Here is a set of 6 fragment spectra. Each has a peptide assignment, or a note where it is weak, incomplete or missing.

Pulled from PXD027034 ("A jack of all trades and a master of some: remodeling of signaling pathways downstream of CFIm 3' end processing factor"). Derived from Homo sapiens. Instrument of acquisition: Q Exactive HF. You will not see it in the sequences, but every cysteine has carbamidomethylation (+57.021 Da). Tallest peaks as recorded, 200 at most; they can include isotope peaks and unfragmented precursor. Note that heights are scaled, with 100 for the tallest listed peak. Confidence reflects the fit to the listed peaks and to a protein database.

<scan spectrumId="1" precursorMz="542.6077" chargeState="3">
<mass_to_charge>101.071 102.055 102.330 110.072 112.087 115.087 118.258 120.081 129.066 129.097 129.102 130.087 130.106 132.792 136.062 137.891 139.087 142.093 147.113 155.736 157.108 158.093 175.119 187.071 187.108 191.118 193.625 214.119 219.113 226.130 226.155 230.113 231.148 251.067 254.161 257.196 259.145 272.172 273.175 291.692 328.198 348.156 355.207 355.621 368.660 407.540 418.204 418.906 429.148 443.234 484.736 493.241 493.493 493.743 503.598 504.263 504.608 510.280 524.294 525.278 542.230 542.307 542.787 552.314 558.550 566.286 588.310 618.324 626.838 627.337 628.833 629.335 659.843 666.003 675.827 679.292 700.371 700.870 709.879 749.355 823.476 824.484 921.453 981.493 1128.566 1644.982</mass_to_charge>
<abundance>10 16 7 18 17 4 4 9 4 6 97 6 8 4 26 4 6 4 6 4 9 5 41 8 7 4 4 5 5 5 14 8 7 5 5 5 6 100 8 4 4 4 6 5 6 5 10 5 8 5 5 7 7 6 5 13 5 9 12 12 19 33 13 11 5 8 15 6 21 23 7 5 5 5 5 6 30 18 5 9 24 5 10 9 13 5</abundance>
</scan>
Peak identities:
ion	m/z
y1 +R	175.119
y2 +P	272.172
y7	921.453
y11++	675.827
y12++ +F	749.355
y1-H2O	157.108
y1-NH3	158.093
y2-H2O	254.161
y3-H3PO4	355.207
y5-NH3	679.292
y7-H3PO4	823.476
y11-H3PO4++	626.838
y12-H3PO4++	700.371
b2-NH3	259.145
b4-NH3++	230.113
b11-H3PO4++	628.833
FAE internal	348.156
Imm-Q	101.071
Imm-E	102.055
Imm-R-NH3	112.087
Imm-F	120.081
y2 isotope	273.175
y11-H3PO4++ isotope	627.337
b11-H3PO4++ isotope	629.335
y12-H3PO4++ isotope	700.870
y7-H3PO4 isotope	824.484
Candidates: {"KFAETQPKKDT(ph)PR": "99%"}
Formula: C68H113N20O24P; Intensity explained: 42%; Measured neutral mass: 1624.801 Da

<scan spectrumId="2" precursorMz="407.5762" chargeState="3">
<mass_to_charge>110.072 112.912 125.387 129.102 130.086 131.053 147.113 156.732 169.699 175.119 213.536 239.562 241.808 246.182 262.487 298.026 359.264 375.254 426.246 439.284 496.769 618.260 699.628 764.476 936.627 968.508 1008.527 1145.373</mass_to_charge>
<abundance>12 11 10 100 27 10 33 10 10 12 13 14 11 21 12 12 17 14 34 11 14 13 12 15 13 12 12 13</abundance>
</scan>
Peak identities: none
Candidates: not identified
Measured neutral mass: 1219.707 Da

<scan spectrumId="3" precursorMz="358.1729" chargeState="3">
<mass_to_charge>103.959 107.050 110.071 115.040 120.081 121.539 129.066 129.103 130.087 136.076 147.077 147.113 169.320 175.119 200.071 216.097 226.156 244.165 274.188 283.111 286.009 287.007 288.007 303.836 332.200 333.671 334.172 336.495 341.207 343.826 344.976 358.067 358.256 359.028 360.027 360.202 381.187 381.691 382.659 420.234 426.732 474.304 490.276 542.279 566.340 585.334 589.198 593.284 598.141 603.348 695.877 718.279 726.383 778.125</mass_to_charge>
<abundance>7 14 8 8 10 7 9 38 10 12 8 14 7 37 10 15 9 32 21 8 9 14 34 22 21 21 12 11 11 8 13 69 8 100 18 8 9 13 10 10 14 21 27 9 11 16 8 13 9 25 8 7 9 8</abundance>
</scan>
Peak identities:
ion	m/z
y1 +R	175.119
y2 +V	274.188
y4 +SL	474.304
y5 +E	603.348
y5-H2O	585.334
Candidates: {"S(ph)SSKESLVR": "40%", "SS(ph)SKESLVR": "40%", "SSS(ph)KESLVR": "20%"}
Too few site-determining ions to place the modification firmly.
Measured neutral mass: 1071.497 Da

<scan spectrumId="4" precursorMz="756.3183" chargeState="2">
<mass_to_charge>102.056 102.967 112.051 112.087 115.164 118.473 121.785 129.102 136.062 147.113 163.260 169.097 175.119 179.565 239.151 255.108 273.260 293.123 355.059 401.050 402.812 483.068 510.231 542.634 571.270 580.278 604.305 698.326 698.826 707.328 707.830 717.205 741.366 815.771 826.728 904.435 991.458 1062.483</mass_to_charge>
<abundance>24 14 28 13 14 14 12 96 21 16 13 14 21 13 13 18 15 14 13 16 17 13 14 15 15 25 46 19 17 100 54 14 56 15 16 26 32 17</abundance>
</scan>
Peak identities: none
Candidates: no peptide assigned
Measured neutral mass: 1510.622 Da

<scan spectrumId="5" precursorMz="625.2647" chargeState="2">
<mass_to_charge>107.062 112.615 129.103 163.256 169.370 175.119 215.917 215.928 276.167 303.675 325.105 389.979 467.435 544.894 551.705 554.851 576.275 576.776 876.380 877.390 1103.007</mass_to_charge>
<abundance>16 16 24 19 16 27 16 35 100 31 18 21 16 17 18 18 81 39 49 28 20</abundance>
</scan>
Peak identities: none
Candidates: unassigned
Measured neutral mass: 1248.515 Da

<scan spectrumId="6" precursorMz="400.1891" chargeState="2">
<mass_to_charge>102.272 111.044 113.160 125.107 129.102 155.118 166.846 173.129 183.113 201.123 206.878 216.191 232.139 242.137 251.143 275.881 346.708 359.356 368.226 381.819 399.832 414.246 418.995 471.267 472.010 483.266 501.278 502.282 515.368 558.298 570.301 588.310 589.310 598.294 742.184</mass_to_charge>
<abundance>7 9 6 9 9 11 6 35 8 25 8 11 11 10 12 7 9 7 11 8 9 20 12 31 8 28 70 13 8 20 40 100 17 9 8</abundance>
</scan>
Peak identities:
ion	m/z
y2 +GR	232.139
b2 +LS	201.123
y4-H3PO4	414.246
y5-H3PO4	501.278
y5-H3PO4++	251.143
y6-H3PO4	588.310
b2-H2O	183.113
a2	173.129
y5-H3PO4 isotope	502.282
y6-H3PO4 isotope	589.310
Candidates: {"LSSS(ph)LGR": "85%", "ISSS(ph)LGR": "5%", "LSS(ph)SLGR": "5%"}
Formula: C29H55N10O14P; Intensity explained: 51%; Measured neutral mass: 798.364 Da